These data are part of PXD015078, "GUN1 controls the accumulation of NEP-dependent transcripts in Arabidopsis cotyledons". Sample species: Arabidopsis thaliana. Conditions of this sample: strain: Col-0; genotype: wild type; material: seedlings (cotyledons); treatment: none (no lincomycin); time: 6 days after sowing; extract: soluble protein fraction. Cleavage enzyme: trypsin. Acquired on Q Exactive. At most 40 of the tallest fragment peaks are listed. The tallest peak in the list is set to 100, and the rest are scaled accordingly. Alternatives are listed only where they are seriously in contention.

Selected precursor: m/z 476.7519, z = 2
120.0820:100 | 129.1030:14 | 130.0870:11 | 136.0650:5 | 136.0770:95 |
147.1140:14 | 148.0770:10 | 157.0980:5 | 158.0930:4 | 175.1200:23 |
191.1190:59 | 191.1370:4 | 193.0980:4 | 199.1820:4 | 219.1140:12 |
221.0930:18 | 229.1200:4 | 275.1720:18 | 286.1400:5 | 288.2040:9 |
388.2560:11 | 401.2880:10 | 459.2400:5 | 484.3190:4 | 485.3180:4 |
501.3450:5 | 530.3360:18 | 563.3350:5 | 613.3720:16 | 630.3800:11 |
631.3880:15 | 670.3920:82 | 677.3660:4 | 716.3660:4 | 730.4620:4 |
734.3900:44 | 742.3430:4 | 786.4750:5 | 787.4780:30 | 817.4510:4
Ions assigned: 175.1200 [y1 +R] | 288.2040 [y2 +L] | 401.2880 [y3 +L] | 530.3360 [y4 +E] | 677.3660 [y5 +M[Oxidation]] | 734.3900 [y6 +G] | 219.1140 [b2 +AF] | 158.0930 [y1-NH3] | 613.3720 [y5-CH4SO] | 670.3920 [y6-CH4SO] | 191.1190 [a2] | 120.0820 [immonium F]
Top hit: AFGM[Oxidation]ELLR (0.99)
PTMs: oxidation on M4; Calculated monoisotopic mass: 951.4848 Da; Matched intensity: 54%; Bonds covered: 6 of 7; Residues the ladder does not order: A1-F2